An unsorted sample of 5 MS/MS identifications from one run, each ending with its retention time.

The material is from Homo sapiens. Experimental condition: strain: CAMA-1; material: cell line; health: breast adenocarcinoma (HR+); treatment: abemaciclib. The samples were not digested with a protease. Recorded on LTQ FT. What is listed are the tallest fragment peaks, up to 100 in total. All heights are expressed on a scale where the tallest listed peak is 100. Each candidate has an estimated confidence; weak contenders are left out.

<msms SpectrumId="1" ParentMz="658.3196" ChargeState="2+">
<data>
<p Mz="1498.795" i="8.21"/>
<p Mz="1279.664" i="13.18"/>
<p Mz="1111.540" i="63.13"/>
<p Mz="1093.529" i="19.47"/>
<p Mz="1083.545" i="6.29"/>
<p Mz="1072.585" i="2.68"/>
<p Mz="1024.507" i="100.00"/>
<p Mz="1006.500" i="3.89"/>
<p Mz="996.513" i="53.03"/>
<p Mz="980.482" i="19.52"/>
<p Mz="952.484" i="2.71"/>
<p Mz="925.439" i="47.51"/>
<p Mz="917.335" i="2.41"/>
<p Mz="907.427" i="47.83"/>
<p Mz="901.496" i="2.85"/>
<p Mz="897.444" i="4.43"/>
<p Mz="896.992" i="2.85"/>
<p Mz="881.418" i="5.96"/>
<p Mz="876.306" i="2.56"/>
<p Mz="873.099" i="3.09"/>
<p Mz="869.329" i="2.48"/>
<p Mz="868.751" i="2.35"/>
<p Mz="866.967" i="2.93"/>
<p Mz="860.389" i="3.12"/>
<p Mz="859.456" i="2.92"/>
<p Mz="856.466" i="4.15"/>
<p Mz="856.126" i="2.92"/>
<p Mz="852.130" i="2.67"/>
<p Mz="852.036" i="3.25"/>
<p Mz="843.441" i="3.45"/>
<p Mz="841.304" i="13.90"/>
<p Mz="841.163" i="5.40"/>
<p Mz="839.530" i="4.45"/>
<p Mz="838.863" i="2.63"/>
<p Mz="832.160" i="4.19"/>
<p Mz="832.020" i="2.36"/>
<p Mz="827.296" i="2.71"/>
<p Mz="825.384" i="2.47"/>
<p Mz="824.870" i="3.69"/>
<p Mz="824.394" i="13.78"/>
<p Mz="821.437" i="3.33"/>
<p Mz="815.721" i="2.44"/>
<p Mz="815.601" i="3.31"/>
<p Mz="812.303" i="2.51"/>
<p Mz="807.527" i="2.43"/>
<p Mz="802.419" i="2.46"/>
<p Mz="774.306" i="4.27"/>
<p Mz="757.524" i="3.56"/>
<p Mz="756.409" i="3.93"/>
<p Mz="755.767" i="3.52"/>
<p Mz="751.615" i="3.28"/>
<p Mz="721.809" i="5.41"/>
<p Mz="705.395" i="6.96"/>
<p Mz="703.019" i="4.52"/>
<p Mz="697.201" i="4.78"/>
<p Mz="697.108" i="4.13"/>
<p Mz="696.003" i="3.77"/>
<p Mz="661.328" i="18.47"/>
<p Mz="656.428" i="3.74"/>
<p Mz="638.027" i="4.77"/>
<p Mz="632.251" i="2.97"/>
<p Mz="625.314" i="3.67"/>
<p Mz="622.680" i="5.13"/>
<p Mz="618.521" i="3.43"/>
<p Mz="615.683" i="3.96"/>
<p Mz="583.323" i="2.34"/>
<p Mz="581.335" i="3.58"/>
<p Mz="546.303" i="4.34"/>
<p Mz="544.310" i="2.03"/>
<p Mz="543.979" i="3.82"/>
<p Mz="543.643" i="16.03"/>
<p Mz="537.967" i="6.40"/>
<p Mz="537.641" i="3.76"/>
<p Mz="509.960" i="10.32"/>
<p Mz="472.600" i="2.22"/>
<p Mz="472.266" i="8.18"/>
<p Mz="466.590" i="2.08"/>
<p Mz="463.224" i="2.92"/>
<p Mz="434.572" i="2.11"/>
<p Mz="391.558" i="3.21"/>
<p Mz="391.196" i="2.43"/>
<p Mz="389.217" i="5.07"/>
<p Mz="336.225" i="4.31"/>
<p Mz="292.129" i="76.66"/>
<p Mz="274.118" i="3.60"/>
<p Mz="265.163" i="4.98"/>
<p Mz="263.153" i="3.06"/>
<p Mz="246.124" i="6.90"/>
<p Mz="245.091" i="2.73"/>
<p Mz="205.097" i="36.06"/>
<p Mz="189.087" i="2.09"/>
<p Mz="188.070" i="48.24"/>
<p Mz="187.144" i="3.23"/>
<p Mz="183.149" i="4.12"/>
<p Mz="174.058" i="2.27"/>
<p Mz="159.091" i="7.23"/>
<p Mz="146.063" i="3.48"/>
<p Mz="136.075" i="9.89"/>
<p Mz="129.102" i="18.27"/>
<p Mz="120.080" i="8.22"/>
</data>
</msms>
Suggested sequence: RIFEDYTVSW [firm, 99%]
Fragment assignments: b8+ at 1024.507, y2+ at 292.129, b9+ at 1111.540, a8+ at 996.513, b7-H2O+ at 907.427, b7+ at 925.439, y1+ at 205.097, b9-H2O+ at 1093.529, b5+ at 661.328, b6+ at 824.394, Y immonium at 136.075, F immonium at 120.080, W immonium at 159.091, a9+ at 1083.545, a7+ at 897.444, b4+ at 546.303, b8-H2O+ at 1006.500, y2-H2O+ at 274.118, b7++ at 463.224, y3+ at 391.196
RT: 97.4 min

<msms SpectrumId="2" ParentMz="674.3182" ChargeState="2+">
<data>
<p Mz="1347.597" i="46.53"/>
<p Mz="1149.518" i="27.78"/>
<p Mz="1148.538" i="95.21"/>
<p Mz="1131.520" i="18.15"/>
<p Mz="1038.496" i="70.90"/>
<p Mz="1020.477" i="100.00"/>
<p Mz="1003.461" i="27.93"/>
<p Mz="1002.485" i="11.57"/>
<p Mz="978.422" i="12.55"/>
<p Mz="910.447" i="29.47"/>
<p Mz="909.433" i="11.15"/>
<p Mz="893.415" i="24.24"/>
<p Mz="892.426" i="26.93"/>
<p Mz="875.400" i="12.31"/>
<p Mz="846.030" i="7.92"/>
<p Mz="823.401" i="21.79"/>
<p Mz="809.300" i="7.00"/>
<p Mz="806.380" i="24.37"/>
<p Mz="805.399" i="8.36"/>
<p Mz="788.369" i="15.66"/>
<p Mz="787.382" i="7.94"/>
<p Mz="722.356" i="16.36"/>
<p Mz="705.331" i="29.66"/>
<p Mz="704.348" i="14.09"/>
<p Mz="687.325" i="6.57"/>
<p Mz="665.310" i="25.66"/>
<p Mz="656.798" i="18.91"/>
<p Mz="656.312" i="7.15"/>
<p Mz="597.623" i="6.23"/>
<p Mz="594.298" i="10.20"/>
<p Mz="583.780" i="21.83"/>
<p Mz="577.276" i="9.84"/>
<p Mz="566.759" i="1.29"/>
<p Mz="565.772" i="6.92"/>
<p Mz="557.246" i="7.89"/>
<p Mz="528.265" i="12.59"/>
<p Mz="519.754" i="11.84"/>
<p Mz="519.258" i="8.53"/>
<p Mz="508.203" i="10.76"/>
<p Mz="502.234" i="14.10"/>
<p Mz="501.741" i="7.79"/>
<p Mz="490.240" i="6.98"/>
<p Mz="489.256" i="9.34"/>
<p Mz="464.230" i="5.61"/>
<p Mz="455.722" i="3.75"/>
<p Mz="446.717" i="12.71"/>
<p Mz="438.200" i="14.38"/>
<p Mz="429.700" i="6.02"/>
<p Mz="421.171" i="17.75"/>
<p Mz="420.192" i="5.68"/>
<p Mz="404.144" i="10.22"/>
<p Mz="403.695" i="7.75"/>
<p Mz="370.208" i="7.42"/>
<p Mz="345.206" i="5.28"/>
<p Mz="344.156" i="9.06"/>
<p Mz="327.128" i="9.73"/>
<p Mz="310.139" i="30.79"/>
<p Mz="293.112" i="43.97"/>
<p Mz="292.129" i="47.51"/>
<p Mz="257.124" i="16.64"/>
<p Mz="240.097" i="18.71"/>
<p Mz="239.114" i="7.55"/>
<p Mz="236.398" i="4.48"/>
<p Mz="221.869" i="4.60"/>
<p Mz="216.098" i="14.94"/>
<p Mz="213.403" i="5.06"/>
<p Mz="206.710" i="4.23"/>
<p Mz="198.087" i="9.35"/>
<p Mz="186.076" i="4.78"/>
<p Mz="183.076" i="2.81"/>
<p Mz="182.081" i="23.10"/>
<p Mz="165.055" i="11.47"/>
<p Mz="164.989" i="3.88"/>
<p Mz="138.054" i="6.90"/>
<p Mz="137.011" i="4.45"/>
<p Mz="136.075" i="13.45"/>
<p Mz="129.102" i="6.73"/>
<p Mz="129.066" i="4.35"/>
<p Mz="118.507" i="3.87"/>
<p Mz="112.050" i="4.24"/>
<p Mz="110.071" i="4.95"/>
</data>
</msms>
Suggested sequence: QQIHSQTSQQY [firm, 99%]
Fragment assignments: b9-H2O+ at 1020.477, b10-H2O+ at 1148.538, b9+ at 1038.496, y2-H2O+ at 292.129, y2-NH3+ at 293.112, y2+ at 310.139, b6-NH3+ at 705.331, b10-NH3+ at 1149.518, b8-H2O+ at 892.426, precursor-H2O++ at 665.310, b7-NH3+ at 806.380, b8-NH3+ at 893.415, y1+ at 182.081, b10++ at 583.780, b7+ at 823.401, b2-NH3+ at 240.097, y3-NH3+ at 421.171, b2+ at 257.124, b6+ at 722.356, int(SQ) at 216.098, y3+ at 438.200, b6-H2O+ at 704.348, Y immonium at 136.075, b8-H2O++ at 446.717, y8+ at 978.422, b9++ at 519.754, y4-NH3+ at 508.203, b5+ at 594.298, b5-NH3+ at 577.276, int(SQ-H2O) at 198.087, b4-H2O+ at 489.256, int(SQQ) at 344.156, b7-H2O+ at 805.399, b7-NH3++ at 403.695, b2-H2O+ at 239.114, b3+ at 370.208, b4-NH3+ at 490.240, H immonium at 110.071, b8++ at 455.722
RT: 21.3 min

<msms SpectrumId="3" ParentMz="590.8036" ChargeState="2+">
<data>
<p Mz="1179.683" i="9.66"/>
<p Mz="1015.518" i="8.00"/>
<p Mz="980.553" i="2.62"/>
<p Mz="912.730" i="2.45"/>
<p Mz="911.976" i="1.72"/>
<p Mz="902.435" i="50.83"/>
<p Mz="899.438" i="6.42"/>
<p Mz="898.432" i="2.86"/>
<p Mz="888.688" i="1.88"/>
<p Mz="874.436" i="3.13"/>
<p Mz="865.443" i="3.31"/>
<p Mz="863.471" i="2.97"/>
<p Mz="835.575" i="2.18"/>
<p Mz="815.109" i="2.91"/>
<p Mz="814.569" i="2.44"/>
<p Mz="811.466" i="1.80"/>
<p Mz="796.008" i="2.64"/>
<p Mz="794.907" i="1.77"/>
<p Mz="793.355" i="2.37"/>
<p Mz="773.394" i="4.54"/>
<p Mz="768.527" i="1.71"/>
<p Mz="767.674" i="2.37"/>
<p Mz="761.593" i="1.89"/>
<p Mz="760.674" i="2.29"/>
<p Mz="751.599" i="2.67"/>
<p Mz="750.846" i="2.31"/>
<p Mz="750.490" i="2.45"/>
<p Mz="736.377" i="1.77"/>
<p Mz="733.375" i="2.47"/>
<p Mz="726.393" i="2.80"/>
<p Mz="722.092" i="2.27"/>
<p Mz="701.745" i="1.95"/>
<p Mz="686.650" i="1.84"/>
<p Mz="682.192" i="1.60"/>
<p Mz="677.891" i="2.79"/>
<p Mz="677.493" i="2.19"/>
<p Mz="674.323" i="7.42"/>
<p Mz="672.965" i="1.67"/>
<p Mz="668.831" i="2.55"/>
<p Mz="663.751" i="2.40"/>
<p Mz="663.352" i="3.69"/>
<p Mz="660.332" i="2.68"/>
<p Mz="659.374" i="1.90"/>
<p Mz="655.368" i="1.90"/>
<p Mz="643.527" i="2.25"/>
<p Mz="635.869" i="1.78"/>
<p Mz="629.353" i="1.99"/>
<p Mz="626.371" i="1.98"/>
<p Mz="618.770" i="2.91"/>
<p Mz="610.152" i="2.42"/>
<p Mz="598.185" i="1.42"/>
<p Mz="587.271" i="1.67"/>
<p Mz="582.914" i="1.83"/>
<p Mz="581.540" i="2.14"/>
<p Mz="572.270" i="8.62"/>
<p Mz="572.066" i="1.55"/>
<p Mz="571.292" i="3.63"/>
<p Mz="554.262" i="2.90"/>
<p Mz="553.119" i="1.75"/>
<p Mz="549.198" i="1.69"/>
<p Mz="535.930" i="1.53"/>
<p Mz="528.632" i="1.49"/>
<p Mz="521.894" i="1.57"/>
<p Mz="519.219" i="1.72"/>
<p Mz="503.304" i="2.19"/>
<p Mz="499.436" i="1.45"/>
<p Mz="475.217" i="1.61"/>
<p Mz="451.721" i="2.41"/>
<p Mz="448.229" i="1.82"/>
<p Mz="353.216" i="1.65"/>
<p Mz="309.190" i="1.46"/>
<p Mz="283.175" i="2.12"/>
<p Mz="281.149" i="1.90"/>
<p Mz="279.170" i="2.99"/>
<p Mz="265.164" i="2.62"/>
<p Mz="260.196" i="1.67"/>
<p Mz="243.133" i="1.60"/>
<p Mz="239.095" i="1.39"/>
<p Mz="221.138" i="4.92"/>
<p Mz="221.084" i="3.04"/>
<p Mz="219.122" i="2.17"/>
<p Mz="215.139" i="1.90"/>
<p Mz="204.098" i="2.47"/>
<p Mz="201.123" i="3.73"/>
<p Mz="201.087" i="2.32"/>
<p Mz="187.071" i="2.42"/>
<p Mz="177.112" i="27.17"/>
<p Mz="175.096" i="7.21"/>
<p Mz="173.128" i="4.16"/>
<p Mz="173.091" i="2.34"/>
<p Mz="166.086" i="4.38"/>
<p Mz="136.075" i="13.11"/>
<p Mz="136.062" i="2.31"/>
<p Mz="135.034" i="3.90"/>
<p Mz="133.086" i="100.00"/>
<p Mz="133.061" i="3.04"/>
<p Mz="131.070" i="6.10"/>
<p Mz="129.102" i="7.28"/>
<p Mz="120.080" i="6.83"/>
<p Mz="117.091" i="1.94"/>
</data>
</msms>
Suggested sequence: RQYPEVEIF [firm, 99%]
Fragment assignments: b7+ at 902.435, Y immonium at 136.075, b8+ at 1015.518, b5+ at 674.323, F immonium at 120.080, b6+ at 773.394, y1+ at 166.086, a7+ at 874.436, y2+ at 279.170, y6+ at 733.375, b7++ at 451.721, b3+ at 448.229
RT: 84.6 min

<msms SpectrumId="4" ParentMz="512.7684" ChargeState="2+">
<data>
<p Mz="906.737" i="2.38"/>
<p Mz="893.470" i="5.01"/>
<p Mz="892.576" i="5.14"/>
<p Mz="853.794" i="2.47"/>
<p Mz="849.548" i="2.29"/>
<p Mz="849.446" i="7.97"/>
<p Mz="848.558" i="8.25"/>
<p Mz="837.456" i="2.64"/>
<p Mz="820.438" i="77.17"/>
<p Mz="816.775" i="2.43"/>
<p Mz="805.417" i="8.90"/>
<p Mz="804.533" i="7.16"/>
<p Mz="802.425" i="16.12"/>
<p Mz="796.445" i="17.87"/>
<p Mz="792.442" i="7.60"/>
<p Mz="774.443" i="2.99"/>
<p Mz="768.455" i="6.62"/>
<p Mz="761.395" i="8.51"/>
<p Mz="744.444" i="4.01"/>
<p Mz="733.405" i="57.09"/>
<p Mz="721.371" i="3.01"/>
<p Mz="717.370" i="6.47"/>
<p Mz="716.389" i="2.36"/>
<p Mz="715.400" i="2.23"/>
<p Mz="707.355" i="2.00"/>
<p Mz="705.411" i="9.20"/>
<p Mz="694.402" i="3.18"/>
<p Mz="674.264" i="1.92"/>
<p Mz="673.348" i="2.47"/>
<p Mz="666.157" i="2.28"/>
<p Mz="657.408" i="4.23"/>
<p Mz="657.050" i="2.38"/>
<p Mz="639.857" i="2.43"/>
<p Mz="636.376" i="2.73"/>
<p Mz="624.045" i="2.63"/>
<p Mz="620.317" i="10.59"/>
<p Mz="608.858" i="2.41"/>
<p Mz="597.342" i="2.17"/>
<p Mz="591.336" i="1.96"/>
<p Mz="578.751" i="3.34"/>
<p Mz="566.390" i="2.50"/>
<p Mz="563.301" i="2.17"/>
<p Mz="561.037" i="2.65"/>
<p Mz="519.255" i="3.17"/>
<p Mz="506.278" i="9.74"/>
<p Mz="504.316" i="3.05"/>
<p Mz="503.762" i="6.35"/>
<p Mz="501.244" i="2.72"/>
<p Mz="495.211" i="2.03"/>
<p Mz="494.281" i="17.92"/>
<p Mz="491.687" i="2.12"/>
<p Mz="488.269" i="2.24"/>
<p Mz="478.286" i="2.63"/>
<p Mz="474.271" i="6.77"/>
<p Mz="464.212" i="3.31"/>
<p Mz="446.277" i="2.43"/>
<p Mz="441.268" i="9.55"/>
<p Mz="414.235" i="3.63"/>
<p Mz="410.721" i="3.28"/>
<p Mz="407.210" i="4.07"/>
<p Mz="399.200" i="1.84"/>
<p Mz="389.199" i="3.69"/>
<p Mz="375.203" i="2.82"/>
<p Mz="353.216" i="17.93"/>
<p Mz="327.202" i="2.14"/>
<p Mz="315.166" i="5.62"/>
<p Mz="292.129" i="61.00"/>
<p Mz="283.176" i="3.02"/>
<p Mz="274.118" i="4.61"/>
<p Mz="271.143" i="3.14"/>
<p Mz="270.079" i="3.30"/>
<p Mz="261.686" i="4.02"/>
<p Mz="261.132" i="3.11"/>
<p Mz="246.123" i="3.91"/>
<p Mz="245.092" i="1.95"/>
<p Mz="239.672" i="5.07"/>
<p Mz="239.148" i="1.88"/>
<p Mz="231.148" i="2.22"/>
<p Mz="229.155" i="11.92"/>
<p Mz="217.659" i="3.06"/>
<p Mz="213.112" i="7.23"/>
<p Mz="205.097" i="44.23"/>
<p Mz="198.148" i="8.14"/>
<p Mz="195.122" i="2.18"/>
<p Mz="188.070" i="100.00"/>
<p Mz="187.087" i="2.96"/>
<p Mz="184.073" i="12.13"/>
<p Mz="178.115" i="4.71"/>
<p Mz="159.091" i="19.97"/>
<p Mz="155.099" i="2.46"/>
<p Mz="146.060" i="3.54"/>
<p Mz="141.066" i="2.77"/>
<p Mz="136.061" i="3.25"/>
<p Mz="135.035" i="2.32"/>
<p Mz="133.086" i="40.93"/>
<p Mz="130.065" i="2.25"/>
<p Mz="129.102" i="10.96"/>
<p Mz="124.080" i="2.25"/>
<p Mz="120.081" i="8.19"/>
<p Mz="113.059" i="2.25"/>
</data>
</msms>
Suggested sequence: KMFVGGLSW [firm, 99%]
Fragment assignments: b8+ at 820.438, y2+ at 292.129, b7+ at 733.405, y1+ at 205.097, W immonium at 159.091, b8-H2O+ at 802.425, b6+ at 620.317, b4+ at 506.278, a7+ at 705.411, F immonium at 120.081, a8+ at 792.442, precursor-H2O++ at 503.762, int(GGLS) at 315.166, y2-H2O+ at 274.118, b3+ at 407.210, b3-H2O+ at 389.199, b8++ at 410.721, y5+ at 519.255, y1-H2O+ at 187.087, y5-H2O+ at 501.244, a4+ at 478.286, b4-H2O+ at 488.269, b7-H2O+ at 715.400, b5+ at 563.301, int(VGGL) at 327.202
RT: 99.0 min

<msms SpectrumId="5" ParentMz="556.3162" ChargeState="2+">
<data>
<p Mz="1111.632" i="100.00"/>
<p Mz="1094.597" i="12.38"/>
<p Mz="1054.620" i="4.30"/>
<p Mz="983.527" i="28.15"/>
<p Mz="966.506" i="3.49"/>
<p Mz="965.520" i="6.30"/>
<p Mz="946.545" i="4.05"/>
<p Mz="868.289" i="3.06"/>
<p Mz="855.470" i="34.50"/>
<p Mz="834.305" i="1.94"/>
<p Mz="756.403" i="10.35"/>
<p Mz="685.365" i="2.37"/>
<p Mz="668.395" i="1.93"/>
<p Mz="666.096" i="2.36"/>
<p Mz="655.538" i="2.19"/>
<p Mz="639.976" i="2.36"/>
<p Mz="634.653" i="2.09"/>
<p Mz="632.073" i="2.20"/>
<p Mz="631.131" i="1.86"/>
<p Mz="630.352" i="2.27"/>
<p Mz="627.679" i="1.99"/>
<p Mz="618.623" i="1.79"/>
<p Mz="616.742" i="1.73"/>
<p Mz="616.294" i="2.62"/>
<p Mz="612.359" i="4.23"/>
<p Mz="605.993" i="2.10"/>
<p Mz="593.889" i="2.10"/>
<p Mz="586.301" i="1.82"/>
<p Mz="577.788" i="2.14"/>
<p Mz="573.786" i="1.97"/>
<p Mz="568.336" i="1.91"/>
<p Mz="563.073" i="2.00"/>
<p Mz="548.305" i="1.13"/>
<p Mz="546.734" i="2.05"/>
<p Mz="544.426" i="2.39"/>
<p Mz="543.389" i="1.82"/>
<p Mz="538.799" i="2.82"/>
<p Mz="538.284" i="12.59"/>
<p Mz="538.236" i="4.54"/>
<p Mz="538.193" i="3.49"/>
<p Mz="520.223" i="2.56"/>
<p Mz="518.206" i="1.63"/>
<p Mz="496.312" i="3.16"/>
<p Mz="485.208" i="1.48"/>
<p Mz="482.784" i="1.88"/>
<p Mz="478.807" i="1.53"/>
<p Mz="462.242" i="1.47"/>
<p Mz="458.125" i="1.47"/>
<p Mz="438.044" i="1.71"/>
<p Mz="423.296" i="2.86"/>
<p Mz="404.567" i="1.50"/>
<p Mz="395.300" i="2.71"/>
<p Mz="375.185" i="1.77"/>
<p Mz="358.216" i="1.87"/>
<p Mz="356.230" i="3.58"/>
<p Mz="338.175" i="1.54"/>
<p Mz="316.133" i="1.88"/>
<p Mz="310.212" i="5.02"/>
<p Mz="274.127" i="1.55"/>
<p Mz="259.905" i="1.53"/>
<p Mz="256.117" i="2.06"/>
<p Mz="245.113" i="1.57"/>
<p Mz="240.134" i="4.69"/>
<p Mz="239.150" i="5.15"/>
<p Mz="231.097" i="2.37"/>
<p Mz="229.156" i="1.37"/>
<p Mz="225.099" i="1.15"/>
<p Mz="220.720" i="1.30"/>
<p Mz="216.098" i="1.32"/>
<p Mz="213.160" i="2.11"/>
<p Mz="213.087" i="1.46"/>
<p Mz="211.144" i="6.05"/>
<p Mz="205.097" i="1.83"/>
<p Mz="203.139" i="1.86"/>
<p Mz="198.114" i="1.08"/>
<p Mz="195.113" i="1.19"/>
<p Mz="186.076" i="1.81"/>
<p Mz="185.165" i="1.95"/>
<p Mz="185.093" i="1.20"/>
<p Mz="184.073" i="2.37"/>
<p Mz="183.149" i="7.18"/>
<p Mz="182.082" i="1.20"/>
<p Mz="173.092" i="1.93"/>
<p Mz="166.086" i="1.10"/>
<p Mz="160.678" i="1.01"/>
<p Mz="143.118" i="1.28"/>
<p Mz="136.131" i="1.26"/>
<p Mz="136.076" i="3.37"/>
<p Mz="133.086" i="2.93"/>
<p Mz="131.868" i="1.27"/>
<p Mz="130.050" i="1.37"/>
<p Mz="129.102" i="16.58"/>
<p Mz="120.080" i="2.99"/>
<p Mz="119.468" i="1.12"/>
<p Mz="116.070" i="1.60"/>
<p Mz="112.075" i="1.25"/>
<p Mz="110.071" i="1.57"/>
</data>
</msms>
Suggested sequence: KQVAVRYTF [firm, 99%]
Fragment assignments: y7+ at 855.470, y8+ at 983.527, y6+ at 756.403, y8-H2O+ at 965.520, b2-H2O+ at 239.150, b2-NH3+ at 240.134, b8+ at 946.545, b3+ at 356.230, y8-NH3+ at 966.506, Y immonium at 136.076, F immonium at 120.080, y5+ at 685.365, y4+ at 586.301, y1+ at 166.086
RT: 51.0 min